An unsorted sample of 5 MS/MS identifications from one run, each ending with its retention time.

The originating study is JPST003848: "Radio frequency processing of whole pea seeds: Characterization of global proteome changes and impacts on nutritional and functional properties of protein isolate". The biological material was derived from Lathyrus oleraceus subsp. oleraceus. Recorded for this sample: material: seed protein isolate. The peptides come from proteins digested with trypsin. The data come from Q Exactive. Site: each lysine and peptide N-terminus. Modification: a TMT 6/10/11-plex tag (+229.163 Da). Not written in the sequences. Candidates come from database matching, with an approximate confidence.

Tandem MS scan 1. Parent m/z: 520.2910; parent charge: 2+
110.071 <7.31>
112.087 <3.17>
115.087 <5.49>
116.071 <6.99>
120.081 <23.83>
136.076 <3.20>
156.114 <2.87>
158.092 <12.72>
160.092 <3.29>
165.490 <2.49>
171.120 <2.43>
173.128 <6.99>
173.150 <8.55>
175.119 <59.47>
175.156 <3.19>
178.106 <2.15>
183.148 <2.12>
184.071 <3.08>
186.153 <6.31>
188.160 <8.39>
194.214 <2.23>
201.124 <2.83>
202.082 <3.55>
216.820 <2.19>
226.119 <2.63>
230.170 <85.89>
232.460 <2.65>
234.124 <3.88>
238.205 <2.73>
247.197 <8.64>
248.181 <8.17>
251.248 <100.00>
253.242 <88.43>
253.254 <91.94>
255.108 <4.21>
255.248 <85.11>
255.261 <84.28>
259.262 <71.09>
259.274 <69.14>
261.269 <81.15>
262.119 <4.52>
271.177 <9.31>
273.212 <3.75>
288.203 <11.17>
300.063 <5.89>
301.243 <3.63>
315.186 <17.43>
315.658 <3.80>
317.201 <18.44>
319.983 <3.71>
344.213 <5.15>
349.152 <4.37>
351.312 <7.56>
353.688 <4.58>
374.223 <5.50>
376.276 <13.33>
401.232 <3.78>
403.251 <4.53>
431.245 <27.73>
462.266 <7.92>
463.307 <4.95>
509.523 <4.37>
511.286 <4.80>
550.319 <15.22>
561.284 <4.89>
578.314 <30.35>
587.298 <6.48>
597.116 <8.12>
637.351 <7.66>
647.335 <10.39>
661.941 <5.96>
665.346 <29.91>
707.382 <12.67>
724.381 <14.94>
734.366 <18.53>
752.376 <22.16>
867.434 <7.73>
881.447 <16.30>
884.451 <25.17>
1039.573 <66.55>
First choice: SNFSSIR
Reliability: near certain, 98%
Fragment annotation: 175.119 = y1 | 288.203 = y2 | 462.266 = y4 | 317.201 = b1 | 431.245 = b2 | 578.314 = b3 | 665.346 = b4 | 752.376 = b5 | 158.092 = y1-NH3 | 271.177 = y2-NH3 | 561.284 = b3-NH3 | 647.335 = b4-H2O | 734.366 = b5-H2O | 403.251 = a2 | 550.319 = a3 | 637.351 = a4 | 724.381 = a5 | 511.286 = precursor-H2O(2+) | 1039.573 = precursor | 349.152 = internal NFS | 112.087 = imm R-NH3 | 120.081 = imm F | 230.170 = whole tag
RT: 30.3 min

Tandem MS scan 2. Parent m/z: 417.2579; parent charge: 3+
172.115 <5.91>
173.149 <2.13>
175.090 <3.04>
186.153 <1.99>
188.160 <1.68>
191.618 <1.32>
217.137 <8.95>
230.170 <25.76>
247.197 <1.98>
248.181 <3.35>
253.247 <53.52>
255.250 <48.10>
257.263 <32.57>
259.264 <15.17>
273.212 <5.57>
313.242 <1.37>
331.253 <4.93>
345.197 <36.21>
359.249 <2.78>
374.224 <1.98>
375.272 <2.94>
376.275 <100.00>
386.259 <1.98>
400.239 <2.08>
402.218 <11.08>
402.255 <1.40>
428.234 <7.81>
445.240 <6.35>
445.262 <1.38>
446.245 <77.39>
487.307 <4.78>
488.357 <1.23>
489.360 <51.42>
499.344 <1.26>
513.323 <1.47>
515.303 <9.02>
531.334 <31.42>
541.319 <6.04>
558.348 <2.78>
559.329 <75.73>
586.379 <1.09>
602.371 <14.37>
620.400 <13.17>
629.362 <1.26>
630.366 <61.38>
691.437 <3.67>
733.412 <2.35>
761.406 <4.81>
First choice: DTLAMIK
Reliability: near certain, 99%
Fragment annotation: 376.275 = y1 | 489.360 = y2 | 620.400 = y3 | 691.437 = y4 | 345.197 = b1 | 446.245 = b2 | 559.329 = b3 | 630.366 = b4 | 761.406 = b5 | 359.249 = y1-NH3 | 428.234 = b2-H2O | 541.319 = b3-H2O | 531.334 = a3 | 602.371 = a4 | 733.412 = a5 | 230.170 = whole tag
RT: 52.6 min

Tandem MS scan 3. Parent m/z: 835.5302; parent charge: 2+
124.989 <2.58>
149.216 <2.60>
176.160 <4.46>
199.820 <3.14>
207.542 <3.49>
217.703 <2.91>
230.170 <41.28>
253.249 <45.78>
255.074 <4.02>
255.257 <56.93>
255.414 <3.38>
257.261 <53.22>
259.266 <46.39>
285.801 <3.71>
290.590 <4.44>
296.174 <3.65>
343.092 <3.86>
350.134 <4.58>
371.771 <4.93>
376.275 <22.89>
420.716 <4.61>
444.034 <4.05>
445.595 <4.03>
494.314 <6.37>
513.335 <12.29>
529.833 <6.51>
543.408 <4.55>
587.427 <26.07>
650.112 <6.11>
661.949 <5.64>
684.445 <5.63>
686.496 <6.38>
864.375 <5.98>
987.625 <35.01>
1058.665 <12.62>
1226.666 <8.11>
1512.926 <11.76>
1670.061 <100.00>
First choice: KVVSDAVHK
Reliability: near certain, 99%
Fragment annotation: 376.275 = y1 | 513.335 = y2 | 587.427 = b1 | 686.496 = b2 | 987.625 = b5 | 494.314 = b5(2+) | 1058.665 = b6 | 529.833 = b6(2+) | 1670.061 = precursor | 230.170 = whole tag
RT: 33.0 min

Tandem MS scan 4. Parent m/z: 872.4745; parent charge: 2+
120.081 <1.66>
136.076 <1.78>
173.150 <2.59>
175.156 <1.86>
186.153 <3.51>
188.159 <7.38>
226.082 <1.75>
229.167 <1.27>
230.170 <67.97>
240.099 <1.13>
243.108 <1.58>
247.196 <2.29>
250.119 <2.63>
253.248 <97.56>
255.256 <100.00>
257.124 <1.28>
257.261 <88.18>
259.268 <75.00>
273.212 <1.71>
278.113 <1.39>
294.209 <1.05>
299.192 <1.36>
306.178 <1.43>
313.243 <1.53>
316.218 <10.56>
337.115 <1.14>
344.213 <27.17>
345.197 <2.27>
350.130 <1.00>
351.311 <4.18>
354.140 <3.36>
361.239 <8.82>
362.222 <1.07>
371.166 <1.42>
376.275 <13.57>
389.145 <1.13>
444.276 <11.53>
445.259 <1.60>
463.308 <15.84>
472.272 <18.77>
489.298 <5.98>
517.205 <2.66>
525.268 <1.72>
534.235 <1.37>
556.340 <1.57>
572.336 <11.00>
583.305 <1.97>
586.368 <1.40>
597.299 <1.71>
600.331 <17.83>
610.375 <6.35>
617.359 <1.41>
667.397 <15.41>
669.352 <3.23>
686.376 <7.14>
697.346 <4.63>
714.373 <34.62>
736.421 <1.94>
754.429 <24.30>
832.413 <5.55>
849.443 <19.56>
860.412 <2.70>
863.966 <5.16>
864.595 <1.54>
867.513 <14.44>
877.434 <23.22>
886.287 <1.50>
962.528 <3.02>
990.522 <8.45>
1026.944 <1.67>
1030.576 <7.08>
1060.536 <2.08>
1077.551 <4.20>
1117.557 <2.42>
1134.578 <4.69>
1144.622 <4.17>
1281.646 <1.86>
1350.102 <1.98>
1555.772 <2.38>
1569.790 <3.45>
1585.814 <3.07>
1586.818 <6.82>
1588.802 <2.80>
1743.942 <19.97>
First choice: NQQNYLSGFSK
Reliability: near certain, 99%
Fragment annotation: 376.275 = y1 | 463.308 = y2 | 610.375 = y3 | 667.397 = y4 | 754.429 = y5 | 867.513 = y6 | 1030.576 = y7 | 1144.622 = y8 | 344.213 = b1 | 472.272 = b2 | 600.331 = b3 | 714.373 = b4 | 877.434 = b5 | 990.522 = b6 | 1077.551 = b7 | 1134.578 = b8 | 1281.646 = b9 | 736.421 = y5-H2O | 583.305 = b3-NH3 | 697.346 = b4-NH3 | 860.412 = b5-NH3 | 1117.557 = b8-NH3 | 316.218 = a1 | 444.276 = a2 | 572.336 = a3 | 686.376 = a4 | 849.443 = a5 | 962.528 = a6 | 863.966 = precursor-NH3(2+) | 1743.942 = precursor | 371.166 = internal QQN | 120.081 = imm F | 136.076 = imm Y | 230.170 = whole tag
RT: 49.0 min

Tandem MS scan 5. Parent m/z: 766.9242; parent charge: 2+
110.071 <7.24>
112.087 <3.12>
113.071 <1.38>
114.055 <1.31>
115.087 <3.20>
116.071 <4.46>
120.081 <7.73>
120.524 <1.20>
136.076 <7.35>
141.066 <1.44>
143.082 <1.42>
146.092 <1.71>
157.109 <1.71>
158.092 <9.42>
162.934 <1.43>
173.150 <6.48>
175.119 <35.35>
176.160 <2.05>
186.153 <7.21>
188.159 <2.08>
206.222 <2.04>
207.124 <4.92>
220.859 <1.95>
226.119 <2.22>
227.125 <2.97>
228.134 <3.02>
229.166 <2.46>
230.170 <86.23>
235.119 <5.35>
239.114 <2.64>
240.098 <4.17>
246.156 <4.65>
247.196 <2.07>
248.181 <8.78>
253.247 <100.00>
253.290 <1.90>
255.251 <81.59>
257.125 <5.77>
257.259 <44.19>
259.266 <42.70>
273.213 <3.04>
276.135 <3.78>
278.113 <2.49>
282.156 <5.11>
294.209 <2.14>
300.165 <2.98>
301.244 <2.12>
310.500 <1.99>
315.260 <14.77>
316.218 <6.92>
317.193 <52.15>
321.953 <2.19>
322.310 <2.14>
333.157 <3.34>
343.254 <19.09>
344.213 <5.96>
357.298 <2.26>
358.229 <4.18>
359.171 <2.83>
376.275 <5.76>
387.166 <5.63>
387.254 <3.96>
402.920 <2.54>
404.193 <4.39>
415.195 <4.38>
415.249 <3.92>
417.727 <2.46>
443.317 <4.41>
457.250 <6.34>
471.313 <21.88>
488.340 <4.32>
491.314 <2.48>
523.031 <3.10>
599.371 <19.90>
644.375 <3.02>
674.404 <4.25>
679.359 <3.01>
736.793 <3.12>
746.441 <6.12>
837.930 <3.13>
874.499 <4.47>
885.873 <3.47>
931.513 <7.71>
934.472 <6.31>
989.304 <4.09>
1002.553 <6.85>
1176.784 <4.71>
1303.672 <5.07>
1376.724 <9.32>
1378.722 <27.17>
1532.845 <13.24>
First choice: LQQFQGAVDAAR
Reliability: near certain, 99%
Fragment annotation: 175.119 = y1 | 246.156 = y2 | 317.193 = y3 | 934.472 = y9 | 343.254 = b1 | 471.313 = b2 | 599.371 = b3 | 746.441 = b4 | 874.499 = b5 | 931.513 = b6 | 1002.553 = b7 | 157.109 = y1-H2O | 158.092 = y1-NH3 | 300.165 = y3-NH3 | 415.195 = y4-NH3 | 315.260 = a1 | 443.317 = a2 | 1532.845 = precursor | 228.134 = internal GAV | 257.125 = internal QGA | 333.157 = internal FQG | 404.193 = internal QQF | 112.087 = imm R-NH3 | 120.081 = imm F | 230.170 = whole tag
RT: 48.8 min